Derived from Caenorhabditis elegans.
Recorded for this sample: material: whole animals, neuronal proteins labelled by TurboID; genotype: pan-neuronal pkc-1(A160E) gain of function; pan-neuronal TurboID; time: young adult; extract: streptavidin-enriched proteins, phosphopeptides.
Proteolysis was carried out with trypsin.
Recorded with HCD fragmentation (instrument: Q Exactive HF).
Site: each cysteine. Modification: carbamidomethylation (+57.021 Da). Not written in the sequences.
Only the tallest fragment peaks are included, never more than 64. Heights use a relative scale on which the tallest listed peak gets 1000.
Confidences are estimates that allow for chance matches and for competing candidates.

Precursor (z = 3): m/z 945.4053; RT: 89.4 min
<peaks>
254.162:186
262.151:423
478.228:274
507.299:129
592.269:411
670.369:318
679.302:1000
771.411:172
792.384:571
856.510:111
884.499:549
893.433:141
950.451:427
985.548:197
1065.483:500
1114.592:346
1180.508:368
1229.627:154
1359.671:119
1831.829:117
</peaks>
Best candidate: RPGPVYTITEDES(+79.97)EDDGTLSNSESR
Confidence in the match: 0.99
Modified residues: phosphorylation on S13; Formula: C112H177N32O52P; Calculated monoisotopic mass: 2833.1927 Da; Precursor mass error: +0.5 ppm; Intensity explained: 96%; Cleavages seen: 17 of 24; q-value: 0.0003; Source protein: Protein clarinet (cla-1, W6RTA4); Position in protein: 7405-7429; Precursor neutral mass: 2833.194 Da; Order taken from the database: R1-P2, G3-V5, E12-E14, S22-E23, S24-R25
Ions assigned: 262.151 (y(2)), 478.228 (y(4)), 592.269 (y(5)), 679.302 (y(6)), 792.384 (y(7)), 893.433 (y(8)), 950.451 (y(9)), 1065.483 (y(10)), 1180.508 (y(11)), 254.162 (b(2)), 507.299 (b(5)), 670.369 (b(6)), 771.411 (b(7)), 884.499 (b(8)), 985.548 (b(9)), 1114.592 (b(10)), 1229.627 (b(11)), 856.510 (a(8))